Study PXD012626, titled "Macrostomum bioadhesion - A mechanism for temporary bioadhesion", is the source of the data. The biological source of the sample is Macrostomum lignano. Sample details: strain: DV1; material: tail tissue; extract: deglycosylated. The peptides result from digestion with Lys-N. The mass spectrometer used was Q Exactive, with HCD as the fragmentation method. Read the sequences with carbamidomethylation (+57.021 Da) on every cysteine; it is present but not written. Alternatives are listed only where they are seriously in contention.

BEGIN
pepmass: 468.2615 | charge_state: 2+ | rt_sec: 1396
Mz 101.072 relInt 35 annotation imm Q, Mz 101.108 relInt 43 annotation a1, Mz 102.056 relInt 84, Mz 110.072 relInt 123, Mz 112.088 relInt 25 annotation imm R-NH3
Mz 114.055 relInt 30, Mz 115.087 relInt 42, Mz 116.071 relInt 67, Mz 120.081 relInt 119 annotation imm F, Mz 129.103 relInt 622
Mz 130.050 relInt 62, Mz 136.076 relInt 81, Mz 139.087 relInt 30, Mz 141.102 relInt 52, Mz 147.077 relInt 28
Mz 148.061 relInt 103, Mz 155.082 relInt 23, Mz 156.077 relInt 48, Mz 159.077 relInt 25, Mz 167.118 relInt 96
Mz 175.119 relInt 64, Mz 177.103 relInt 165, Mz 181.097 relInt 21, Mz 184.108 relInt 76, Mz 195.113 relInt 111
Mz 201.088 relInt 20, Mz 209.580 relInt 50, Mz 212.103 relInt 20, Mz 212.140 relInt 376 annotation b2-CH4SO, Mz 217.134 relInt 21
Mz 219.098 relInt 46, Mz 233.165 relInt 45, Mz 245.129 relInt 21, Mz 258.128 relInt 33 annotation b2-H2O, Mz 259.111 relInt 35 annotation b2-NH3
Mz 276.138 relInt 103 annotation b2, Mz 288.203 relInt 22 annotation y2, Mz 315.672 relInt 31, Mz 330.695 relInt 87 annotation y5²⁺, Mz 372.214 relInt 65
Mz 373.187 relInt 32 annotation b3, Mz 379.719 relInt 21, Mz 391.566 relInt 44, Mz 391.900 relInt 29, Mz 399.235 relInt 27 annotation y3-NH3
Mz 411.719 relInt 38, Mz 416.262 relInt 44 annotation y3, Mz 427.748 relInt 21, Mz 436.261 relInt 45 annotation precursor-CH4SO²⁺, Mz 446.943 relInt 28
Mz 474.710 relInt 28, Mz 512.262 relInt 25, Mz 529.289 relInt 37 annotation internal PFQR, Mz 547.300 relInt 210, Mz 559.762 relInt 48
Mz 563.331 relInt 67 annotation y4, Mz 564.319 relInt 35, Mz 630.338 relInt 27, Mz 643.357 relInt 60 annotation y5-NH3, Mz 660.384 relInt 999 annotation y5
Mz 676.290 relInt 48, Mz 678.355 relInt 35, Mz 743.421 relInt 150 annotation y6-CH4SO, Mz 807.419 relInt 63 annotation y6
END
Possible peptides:
1. KM[Oxidation]PFQRL	99%
Chemical formula: C42H70N12O10S | Precursor error: +2.8 ppm | Matched intensity: 45% | Neutral mass: 934.508 Da | Cleavage: one end was not made by the enzyme